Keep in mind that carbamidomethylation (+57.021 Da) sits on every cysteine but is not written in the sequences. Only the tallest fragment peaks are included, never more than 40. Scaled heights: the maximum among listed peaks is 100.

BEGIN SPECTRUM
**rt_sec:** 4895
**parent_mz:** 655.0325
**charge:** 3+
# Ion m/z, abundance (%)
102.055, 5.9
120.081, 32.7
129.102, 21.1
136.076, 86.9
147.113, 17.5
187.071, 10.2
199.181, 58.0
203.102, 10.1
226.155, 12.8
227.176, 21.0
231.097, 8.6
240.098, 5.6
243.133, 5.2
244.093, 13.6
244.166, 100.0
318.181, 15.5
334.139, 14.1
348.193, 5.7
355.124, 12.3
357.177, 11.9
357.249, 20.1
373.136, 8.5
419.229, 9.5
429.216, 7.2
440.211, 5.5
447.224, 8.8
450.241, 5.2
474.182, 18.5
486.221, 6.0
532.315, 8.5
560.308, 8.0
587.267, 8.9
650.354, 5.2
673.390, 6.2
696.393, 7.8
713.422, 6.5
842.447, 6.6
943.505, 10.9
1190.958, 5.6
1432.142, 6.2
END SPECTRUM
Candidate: LLEGFIYALTEQDILPK (99%)
Monoisotopic mass: 1962.0714 Da
Precursor mass error: +2.2 ppm
Source protein: SirA family protein (TPE_1194, S6A8E5)
Assigned peaks: 102.055 is E immonium | 120.081 is F immonium | 129.102 is y1-18 | 136.076 is Y immonium | 147.113 is y1 | 187.071 is EG internal | 199.181 is a2 | 203.102 is TE-28 internal | 226.155 is y2-18 | 227.176 is b2 | 231.097 is TE internal | 243.133 is LE internal | 244.093 is QD internal | 244.166 is y2 | 318.181 is GFI internal | 334.139 is EGF internal | 348.193 is IYA internal | 355.124 is EQD-18 internal | 357.177 is QDI internal | 357.249 is y3 | 373.136 is EQD internal | 447.224 is LEGF internal | 474.182 is TEQD internal | 486.221 is EQDI internal | 532.315 is a5 | 560.308 is b5 | 673.390 is b6 | 696.393 is y6-17 | 713.422 is y6 | 943.505 is y8

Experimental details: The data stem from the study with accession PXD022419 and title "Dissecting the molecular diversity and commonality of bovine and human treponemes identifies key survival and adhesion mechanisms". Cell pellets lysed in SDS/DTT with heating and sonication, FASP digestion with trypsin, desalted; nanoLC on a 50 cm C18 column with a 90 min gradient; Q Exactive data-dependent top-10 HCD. The sample: organism: Treponema pedis; material: cell pellet. The protein sample was treated with trypsin for digestion. Spectrometer: Q Exactive.